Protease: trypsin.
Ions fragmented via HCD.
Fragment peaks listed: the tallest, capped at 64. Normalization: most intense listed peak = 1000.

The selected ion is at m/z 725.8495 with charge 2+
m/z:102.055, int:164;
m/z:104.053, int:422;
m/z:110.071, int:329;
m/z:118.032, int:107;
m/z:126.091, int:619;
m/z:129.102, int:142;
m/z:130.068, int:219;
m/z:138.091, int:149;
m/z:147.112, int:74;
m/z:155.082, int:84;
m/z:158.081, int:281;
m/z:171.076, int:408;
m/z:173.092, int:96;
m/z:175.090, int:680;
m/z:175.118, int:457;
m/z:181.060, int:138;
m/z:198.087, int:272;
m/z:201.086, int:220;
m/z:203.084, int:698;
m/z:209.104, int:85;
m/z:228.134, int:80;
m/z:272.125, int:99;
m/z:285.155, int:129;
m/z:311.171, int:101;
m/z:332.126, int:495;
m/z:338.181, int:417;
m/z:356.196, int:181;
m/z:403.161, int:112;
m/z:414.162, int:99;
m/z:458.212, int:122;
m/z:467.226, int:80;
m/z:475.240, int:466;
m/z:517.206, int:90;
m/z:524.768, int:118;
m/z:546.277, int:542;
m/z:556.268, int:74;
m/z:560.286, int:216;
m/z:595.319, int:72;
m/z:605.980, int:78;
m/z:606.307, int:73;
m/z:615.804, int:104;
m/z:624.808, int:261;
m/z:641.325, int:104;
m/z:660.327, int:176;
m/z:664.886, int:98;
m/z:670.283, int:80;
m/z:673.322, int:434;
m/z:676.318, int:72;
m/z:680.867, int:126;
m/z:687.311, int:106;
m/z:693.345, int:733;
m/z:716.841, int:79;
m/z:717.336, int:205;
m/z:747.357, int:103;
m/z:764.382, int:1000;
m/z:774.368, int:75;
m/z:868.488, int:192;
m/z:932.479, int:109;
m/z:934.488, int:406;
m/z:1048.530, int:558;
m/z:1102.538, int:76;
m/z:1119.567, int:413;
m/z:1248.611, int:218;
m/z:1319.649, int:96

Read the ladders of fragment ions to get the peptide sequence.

The neutral mass calculated from the precursor m/z 725.8495 and charge 2+ is 1449.684 Da.

From the C-terminus, the y series, with water plus one proton (19.018) as its origin:
y1 175.118: +156.100 = R
y2 338.181: +163.063 = Y
y3 475.240: +137.059 = H
y4 546.277: +71.037 = A
y5 693.345: +147.068 = F
y6 764.382: +71.037 = A
y(n) 934.488: +170.106 = a gap that may be A + V, or G + L/I (this step gives no order)
y(n) 1048.530: +114.042 = N
y(n) 1119.567: +71.037 = A
y(n) 1248.611: +129.044 = E
y(n) 1319.649: +71.038 = A
Intact peptide (MH+) less the final y ion: 131.04 = M

b series | from N-terminus | start H+ (1.007):
b2 203.084: +202.077 = a gap that may be A + M, or D + S, or T + T (this step gives no order)
b3 332.126: +129.042 = E
b4 403.161: +71.035 = A
b5 517.206: +114.045 = N
b(n) 687.311: +170.105 = a gap that may be A + V, or G + L/I (this step gives no order)

So far the sequence reads MAEAN[170.105 Da]AFAHYR, with masses in place of the unread parts.

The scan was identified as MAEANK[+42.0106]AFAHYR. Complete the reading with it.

K[+42.0106] weighs 170.106, for the gap of 170.105.
Calculated mass 1449.682 Da; observed 1449.684 Da.

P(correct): 90%
Fragment matches: {"102.06": "imm E", "104.05": "imm M", "110.07": "imm H", "126.09": "imm K(ac)-NH3", "173.09": "int(AE-CO)", "175.09": "a2", "175.12": "y1", "201.09": "int(AE)", "203.08": "b2", "209.10": "int(AH)", "272.13": "int(AEA)", "285.16": "int(NK[+42.0106])", "332.13": "b3", "338.18": "y2", "403.16": "b4", "458.21": "y3-NH3", "475.24": "y3", "517.21": "b5", "524.77": "y8^2", "546.28": "y4", "560.29": "y9^2", "615.80": "y10-H2O^2", "624.81": "y10^2", "660.33": "y11^2", "670.28": "b6-NH3", "676.32": "y5-NH3", "687.31": "b6", "693.35": "y5", "716.84": "precursor-H2O^2", "717.34": "precursor-NH3^2", "747.36": "y6-NH3", "764.38": "y6", "934.49": "y7", "1048.53": "y8", "1102.54": "y9-NH3", "1119.57": "y9", "1248.61": "y10", "1319.65": "y11"}